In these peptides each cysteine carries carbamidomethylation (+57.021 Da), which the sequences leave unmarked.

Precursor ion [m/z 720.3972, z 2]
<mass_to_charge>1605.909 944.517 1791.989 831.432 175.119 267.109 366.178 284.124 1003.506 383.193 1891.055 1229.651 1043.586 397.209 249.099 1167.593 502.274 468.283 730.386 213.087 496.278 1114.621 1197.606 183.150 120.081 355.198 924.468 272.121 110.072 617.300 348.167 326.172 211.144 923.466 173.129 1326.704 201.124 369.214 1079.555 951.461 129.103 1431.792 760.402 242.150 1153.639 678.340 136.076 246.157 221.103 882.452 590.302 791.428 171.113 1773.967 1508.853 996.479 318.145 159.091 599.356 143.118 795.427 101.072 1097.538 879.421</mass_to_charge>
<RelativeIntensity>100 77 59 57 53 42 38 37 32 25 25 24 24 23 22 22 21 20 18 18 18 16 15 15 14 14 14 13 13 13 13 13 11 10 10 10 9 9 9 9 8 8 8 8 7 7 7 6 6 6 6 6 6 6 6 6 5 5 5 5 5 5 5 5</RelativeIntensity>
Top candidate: LPDAVLTLDQQAR - firm, 99%
Share of listed intensity explained: 44% | From protein: NAD-dependent malic enzyme 2 (maeA, A0ABY3Z7E7) | Protein positions: 36-48 | Protein's organism: Streptomyces rimosus | Observed mass: 1438.780 Da | Residues the ladder does not order: none
Fragment matches: {"imm Q": 101.072, "y1": 175.119, "a2": 183.150, "b2": 211.144, "y2": 246.157, "int. PDA": 284.124, "b3": 326.172, "a4": 369.214, "int. PDAV": 383.193, "b4": 397.209, "a5": 468.283, "b5": 496.278, "y4": 502.274, "y5": 617.300, "y6": 730.386, "y7": 831.432, "y8": 944.517, "y9": 1043.586, "y10": 1114.621, "y11": 1229.651, "y12": 1326.704}

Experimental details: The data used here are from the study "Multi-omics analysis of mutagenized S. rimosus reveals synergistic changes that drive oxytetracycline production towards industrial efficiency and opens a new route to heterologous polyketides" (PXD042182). organism=Streptomyces rimosus subsp. rimosus. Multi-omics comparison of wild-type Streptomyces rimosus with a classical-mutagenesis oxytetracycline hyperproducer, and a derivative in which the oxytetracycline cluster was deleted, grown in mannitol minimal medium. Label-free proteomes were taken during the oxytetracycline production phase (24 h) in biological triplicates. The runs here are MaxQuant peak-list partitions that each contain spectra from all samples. For digestion, trypsin was used. The mass spectrometer used for acquisition was Q Exactive HF. The software merged each recognised isotope cluster into one peak at charge 1.